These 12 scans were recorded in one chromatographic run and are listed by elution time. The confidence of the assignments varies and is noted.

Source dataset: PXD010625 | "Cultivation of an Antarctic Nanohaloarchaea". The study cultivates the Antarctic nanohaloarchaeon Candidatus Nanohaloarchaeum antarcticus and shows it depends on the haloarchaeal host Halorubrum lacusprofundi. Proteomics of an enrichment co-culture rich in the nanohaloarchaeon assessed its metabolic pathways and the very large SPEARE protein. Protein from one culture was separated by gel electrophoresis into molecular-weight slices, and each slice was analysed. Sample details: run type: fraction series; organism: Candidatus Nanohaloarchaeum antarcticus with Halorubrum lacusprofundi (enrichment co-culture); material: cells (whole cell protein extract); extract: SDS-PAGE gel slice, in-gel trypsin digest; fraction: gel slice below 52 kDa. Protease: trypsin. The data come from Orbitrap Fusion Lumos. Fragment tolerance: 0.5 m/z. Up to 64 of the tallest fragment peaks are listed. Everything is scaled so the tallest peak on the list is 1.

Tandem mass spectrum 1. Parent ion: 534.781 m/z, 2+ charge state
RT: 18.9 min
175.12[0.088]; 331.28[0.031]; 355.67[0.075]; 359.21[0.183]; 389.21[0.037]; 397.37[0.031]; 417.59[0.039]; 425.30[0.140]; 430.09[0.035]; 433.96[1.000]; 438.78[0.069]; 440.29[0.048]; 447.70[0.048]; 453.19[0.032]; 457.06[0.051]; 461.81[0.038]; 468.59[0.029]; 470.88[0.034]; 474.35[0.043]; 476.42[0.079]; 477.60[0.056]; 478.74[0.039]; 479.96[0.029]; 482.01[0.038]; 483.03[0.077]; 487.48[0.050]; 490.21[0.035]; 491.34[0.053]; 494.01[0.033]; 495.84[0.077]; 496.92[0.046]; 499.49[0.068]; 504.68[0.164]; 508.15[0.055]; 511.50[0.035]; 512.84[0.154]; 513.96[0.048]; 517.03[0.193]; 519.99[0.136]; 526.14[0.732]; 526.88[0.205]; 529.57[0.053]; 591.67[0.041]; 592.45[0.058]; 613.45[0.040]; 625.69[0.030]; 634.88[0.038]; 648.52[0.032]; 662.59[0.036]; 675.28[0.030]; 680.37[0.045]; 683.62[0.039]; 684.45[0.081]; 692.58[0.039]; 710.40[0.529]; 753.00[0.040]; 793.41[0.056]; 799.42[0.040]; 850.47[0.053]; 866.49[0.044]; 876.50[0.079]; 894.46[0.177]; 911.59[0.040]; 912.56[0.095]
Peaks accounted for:
389.21 → y3+
613.45 → y5+
710.40 → y6+
433.96 → y7++
359.21 → b3+
680.37 → b6+
793.41 → b7+
894.46 → b8+
876.50 → b8-H2O+
331.28 → a3+
175.12 → y1+ or a2+
526.14 → prec-H2O++
Match: SDRPHSLTR
Confidence in the match: 0.99
Competing matches: -

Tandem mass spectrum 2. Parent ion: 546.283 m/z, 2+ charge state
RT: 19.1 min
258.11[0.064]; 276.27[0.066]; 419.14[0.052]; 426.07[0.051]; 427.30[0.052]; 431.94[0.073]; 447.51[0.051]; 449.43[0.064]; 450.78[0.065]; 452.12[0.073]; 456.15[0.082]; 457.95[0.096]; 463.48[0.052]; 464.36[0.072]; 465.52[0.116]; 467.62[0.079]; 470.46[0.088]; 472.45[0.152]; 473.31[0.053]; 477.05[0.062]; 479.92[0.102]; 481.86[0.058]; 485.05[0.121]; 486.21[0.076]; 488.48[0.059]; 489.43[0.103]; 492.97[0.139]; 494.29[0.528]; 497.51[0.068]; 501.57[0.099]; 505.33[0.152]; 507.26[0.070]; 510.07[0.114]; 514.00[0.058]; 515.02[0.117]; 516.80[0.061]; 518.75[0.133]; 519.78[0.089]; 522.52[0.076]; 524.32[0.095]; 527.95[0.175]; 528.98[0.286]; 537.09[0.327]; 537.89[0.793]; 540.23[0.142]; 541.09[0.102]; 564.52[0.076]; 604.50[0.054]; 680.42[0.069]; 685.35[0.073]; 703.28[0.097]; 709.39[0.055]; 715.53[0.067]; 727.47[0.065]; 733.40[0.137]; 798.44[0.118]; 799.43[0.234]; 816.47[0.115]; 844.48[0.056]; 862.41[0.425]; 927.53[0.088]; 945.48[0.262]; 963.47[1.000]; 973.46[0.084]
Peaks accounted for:
276.27 → y2+
604.50 → y5+
733.40 → y6+
862.41 → y7+
963.47 → y8+
703.28 → b6+
816.47 → b7+
945.48 → b8+
258.11 → y2-H2O+
844.48 → y7-H2O+
685.35 → b6-H2O+
798.44 → b7-H2O+
799.43 → b7-NH3+
927.53 → b8-H2O+
537.09 → prec-H2O++
Match: KTEENTLEK
Confidence in the match: 0.98
Competing matches: -

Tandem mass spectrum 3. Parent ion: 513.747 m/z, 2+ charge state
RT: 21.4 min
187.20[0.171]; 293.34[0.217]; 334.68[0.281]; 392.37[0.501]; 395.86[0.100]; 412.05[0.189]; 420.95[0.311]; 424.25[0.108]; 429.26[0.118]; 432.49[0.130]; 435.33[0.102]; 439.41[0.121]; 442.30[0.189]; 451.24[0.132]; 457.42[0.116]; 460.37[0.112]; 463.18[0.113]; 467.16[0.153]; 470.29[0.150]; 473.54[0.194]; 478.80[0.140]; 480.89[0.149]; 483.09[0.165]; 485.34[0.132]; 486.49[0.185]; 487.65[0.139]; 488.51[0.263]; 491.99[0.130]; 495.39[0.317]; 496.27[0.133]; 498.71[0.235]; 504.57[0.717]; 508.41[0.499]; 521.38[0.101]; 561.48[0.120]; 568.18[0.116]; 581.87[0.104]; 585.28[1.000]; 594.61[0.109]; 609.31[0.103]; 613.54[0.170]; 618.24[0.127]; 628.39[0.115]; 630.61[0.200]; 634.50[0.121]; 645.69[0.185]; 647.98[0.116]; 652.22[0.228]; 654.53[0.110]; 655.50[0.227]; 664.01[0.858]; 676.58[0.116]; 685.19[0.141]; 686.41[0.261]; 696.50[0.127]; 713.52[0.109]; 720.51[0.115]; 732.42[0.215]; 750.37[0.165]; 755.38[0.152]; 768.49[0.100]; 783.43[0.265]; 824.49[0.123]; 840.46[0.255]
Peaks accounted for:
585.28 → y5+
293.34 → y5++
686.41 → y6+
783.43 → y7+
392.37 → y7++
840.46 → y8+
420.95 → y8++
187.20 → b2+
442.30 → b5+
470.29 → y4-H2O+
424.25 → b5-H2O+
504.57 → prec-H2O++
Match: DAGPTPPSER
Confidence in the match: 0.80
Competing matches: another sequence or form, 0.20

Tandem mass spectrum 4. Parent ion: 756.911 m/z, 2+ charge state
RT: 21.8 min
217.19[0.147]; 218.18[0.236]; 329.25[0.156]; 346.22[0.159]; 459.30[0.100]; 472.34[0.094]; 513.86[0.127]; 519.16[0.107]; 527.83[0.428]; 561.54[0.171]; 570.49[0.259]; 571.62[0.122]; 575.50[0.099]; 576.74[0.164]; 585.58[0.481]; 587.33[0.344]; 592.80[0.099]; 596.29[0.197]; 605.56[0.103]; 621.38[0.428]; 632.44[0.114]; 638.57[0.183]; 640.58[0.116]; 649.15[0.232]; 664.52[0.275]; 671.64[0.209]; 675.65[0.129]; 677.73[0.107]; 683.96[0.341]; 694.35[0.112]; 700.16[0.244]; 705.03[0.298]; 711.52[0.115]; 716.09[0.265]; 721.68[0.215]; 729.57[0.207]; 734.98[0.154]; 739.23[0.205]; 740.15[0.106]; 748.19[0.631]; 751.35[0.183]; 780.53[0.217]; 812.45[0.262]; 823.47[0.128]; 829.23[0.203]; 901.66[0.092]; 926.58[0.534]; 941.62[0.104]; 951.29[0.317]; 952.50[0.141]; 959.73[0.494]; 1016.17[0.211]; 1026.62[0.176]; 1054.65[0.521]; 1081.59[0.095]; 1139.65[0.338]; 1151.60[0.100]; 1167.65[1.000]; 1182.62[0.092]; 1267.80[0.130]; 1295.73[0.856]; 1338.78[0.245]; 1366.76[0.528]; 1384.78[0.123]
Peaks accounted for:
218.18 → y2+
346.22 → y3+
459.30 → y4+
926.58 → y8+
585.58 → y10++
812.45 → b7+
1054.65 → b9+
527.83 → b9++
1167.65 → b10+
1295.73 → b11+
1366.76 → b12+
683.96 → b12++
329.25 → y3-NH3+
1338.78 → a12+
587.33 → b5+ or y5+
748.19 → prec-H2O++
Match: LTESRPQNQLQAK
Confidence in the match: 0.98
Competing matches: -

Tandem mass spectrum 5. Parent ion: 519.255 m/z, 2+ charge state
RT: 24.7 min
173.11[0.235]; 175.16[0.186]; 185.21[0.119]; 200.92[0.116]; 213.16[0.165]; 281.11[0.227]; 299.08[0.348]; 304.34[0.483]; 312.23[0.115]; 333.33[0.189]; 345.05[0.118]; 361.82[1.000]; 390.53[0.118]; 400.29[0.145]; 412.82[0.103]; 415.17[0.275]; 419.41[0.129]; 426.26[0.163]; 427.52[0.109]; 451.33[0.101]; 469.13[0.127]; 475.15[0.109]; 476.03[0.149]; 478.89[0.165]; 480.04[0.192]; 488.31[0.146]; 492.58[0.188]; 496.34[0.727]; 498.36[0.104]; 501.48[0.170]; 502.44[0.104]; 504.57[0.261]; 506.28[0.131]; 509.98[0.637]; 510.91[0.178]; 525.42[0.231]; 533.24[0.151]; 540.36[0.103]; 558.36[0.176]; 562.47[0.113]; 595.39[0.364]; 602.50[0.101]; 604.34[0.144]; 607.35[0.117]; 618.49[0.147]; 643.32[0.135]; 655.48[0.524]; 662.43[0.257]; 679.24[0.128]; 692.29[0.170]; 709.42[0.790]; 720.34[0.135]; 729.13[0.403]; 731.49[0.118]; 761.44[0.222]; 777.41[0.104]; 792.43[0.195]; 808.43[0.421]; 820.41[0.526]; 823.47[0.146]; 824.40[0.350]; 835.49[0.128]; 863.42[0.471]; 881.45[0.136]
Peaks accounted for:
175.16 → y1+
304.34 → y2+
419.41 → y3+
824.40 → y6+
412.82 → y6++
881.45 → y7+
506.28 → b4+
863.42 → b7+
488.31 → b4-H2O+
509.98 → prec-H2O++
Match: RGEYLDER
Confidence in the match: 0.65
Competing matches: another sequence or form, 0.35

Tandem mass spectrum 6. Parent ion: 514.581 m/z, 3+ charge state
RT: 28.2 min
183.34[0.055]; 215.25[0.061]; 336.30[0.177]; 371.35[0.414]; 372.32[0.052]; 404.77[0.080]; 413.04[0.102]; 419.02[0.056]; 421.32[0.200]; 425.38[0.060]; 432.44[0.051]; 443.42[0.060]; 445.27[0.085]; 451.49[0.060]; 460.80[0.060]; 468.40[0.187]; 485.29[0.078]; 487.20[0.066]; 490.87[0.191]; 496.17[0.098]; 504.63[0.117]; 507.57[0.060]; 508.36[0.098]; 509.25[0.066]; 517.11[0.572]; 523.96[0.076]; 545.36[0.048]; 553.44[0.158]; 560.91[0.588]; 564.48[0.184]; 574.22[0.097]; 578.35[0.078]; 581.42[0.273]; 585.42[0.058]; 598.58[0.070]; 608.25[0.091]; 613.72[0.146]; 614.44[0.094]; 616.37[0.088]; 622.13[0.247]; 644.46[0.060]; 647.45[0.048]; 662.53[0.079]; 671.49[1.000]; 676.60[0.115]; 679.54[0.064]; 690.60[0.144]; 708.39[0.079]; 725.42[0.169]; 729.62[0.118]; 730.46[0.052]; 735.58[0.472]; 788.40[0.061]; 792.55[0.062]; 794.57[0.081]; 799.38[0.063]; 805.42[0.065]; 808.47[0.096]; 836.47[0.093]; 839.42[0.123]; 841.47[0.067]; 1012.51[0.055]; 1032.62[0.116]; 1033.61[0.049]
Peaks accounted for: none
Match: unidentified

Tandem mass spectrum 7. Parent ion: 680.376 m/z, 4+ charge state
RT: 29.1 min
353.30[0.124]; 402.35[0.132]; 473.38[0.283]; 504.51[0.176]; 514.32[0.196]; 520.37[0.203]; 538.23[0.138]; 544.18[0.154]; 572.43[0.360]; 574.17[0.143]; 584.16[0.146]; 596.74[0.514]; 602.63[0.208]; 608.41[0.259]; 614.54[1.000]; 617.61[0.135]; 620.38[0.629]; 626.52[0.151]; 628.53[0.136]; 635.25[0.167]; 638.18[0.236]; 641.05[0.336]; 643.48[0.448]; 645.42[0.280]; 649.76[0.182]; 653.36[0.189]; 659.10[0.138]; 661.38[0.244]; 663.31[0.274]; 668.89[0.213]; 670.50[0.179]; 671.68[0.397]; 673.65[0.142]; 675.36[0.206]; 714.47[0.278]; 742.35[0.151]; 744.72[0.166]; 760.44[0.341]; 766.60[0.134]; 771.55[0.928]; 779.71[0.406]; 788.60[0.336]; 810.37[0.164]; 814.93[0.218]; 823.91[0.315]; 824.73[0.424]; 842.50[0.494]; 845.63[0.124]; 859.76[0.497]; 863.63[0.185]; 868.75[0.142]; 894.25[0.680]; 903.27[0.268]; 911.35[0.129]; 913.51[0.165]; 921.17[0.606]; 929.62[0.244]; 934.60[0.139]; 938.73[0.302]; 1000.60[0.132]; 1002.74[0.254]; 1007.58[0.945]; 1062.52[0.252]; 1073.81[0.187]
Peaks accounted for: none
Match: unidentified

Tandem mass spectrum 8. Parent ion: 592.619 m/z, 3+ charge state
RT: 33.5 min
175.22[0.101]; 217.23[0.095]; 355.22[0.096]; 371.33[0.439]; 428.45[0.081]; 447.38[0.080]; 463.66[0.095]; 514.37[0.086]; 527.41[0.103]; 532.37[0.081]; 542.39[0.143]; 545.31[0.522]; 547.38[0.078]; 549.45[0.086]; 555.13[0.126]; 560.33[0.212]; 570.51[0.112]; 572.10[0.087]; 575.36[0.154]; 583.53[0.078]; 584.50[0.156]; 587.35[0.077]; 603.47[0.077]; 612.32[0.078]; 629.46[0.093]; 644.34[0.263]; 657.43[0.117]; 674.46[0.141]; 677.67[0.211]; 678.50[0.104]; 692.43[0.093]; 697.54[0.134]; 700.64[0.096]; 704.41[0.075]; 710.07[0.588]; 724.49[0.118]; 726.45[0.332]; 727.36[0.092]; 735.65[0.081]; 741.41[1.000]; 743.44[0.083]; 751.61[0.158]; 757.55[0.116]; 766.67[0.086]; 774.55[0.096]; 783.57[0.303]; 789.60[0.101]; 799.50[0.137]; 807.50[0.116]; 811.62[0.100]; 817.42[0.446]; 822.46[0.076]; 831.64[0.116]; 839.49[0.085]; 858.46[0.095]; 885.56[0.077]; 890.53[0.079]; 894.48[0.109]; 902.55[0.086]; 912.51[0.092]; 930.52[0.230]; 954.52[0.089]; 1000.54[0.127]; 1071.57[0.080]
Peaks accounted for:
175.22 → y1+
807.50 → y7+
954.52 → y8+
710.07 → y12++
783.57 → y13++
555.13 → y14+++
822.46 → b7+
674.46 → y6-H2O+
584.50 → b10-H2O++
692.43 → y6+ or b12++
Match: LPFPDDHFDTVVAM[Oxidation]R
Confidence in the match: 0.75
Competing matches: another sequence or form, 0.25

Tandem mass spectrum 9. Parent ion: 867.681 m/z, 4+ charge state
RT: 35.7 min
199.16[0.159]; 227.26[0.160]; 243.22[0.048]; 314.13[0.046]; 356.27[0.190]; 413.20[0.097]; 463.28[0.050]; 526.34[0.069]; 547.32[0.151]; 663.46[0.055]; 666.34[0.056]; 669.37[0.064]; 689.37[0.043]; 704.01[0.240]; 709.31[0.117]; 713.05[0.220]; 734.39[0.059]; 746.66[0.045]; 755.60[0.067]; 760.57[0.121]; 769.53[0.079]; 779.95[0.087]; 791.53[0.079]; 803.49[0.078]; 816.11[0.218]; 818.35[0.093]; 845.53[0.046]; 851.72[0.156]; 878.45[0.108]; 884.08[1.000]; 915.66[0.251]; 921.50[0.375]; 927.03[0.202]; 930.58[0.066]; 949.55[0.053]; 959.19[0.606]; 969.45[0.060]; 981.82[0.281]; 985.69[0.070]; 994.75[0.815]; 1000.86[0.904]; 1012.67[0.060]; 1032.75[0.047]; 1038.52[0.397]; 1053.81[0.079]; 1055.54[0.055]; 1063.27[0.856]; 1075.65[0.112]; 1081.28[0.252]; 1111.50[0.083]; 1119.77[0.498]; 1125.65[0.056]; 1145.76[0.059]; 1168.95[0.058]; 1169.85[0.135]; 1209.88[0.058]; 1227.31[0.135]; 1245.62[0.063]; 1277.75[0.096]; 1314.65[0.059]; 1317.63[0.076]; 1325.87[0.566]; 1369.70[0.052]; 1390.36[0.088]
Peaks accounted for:
547.32 → y5+
791.53 → y7+
666.34 → y12++
816.11 → y15++
851.72 → y16++
959.19 → y19++
994.75 → y20++
1063.27 → y21++
709.31 → y21+++
1119.77 → y22++
779.95 → y23+++
1325.87 → y26++
1390.36 → y27++
981.82 → y28+++
1000.86 → y29+++
1038.52 → y30+++
1081.28 → y31+++
227.26 → b2+
356.27 → b3+
526.34 → b5+
689.37 → b6+
884.08 → b17++
1314.65 → y12-NH3+
985.69 → y20-H2O++
199.16 → a2+
818.35 → b7+ or y24+++
915.66 → y18++ or b8+
Match: LLELGYEPTDVLHASGAAPMAPATRDEDLAMGR
Confidence in the match: 0.95
Competing matches: -

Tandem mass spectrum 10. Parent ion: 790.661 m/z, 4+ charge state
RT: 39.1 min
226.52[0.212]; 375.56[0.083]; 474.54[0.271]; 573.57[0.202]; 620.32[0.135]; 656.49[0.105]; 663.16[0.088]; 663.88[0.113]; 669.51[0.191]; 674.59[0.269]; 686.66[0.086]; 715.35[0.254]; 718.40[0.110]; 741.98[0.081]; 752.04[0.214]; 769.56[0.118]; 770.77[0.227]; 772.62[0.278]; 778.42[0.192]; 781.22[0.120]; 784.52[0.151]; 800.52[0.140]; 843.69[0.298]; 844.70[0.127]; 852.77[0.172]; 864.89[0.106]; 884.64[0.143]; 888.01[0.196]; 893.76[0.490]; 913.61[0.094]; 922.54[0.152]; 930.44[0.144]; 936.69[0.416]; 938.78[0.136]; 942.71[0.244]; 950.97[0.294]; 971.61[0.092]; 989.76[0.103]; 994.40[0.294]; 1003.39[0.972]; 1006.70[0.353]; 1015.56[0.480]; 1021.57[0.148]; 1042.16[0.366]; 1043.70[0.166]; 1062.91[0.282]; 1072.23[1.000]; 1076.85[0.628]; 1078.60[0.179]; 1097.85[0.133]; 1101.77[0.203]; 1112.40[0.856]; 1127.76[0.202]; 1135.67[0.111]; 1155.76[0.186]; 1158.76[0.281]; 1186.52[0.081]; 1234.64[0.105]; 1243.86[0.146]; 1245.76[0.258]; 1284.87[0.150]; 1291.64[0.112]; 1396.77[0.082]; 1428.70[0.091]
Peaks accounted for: none
Match: unidentified

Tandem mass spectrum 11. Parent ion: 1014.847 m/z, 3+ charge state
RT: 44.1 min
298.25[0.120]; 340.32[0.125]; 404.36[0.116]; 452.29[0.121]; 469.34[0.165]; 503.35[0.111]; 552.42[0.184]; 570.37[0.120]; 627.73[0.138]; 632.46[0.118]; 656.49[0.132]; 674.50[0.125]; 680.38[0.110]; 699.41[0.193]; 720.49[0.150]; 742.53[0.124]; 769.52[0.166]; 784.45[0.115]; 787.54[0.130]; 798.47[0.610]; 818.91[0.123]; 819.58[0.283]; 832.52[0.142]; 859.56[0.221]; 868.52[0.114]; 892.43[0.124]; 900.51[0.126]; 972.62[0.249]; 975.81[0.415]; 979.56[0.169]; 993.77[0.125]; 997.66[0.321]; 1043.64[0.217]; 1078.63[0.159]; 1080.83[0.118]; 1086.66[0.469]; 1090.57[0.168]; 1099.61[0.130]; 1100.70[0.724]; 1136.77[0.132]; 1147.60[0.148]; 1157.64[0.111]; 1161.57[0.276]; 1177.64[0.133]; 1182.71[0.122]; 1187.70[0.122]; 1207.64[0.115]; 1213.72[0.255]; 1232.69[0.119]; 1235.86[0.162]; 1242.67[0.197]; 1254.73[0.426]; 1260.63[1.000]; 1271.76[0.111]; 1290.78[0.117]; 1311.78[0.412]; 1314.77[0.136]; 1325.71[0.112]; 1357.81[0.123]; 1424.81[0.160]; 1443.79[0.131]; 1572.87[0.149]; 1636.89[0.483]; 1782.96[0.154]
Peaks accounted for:
404.36 → y4+
503.35 → y5+
859.56 → y8+
972.62 → y9+
1043.64 → y10+
1100.70 → y11+
1213.72 → y12+
1314.77 → y13+
1443.79 → y14+
1572.87 → y15+
1782.96 → y17+
892.43 → y17++
1290.78 → y25++
1090.57 → b10+
1161.57 → b11+
1260.63 → b12+
1357.81 → b13+
900.51 → b8-H2O+
1232.69 → a12+
Match: LGYEPKDDGDAVPIEETLGALNELVEAGK
Confidence in the match: 0.99
Competing matches: -

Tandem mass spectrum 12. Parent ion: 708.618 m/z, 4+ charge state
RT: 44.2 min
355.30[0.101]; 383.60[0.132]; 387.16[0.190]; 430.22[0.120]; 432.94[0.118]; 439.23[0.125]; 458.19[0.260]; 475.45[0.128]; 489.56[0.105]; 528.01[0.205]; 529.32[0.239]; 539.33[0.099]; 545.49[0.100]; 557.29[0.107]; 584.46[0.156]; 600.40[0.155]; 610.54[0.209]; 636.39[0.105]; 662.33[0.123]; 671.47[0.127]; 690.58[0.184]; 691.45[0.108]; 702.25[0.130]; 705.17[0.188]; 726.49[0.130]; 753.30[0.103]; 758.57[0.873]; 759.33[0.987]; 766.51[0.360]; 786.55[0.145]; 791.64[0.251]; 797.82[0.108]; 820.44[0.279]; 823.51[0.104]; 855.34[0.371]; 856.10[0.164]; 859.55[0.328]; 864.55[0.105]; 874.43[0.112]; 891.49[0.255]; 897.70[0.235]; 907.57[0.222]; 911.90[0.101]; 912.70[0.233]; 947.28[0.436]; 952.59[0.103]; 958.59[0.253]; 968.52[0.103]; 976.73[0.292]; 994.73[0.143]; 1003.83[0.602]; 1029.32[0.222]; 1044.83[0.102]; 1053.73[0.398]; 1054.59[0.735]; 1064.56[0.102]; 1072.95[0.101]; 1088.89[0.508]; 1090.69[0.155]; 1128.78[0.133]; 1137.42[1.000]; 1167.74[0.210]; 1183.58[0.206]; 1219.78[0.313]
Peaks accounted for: none
Match: not identified